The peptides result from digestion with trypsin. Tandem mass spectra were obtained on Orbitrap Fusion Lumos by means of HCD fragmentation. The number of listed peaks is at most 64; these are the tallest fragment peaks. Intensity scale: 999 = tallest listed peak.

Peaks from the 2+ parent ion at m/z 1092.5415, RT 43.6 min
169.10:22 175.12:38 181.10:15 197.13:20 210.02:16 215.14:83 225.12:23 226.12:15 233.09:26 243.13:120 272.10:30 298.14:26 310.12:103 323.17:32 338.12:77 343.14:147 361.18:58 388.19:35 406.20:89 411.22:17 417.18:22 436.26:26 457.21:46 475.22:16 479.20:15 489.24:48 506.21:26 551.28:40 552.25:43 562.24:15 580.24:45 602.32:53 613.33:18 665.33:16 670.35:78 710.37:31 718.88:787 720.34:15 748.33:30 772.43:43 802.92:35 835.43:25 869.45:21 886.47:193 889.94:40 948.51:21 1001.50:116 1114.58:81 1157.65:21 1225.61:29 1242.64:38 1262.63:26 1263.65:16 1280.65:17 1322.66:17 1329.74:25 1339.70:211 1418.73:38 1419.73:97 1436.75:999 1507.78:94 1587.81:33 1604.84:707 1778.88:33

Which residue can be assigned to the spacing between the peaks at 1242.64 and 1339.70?
The interval measures 97.06 and matches proline (P), residue mass 97.05.

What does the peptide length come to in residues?
Residues: 19.

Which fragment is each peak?
175.12,y1
361.18,y3
489.24,y4
602.32,y5
772.43,y7
886.47,y8
1001.50,y9
1114.58,y10
1242.64,y11
1339.70,y12
670.35,y12^2
1436.75,y13
718.88,y13^2
1507.78,y14
1604.84,y15
802.92,y15^2
1778.88,y16
889.94,y16^2
243.13,b2
406.20,b3
580.24,b4
748.33,b6
869.45,y8-NH3
1225.61,y11-NH3
1322.66,y12-NH3
1418.73,y13-H2O
1419.73,y13-NH3
710.37,y13-NH3^2
1587.81,y15-NH3
225.12,b2-H2O
388.19,b3-H2O
562.24,b4-H2O
215.14,a2
552.25,a4
720.34,a6
169.10,int(PA)
226.12,int(PQ)
272.10,int(C(+71.04)P)
310.12,int(YC(+71.04)-CO)
323.17,int(PPQ)
338.12,int(YC(+71.04))
343.14,int(C(+71.04)PA)
436.26,int(PPQI)
506.21,int(YC(+71.04)PA)
551.28,int(PPQID)
665.33,int(PPQIDN)

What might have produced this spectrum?
EIYC(+71.04)PAPPQIDNGIIQGER (probable)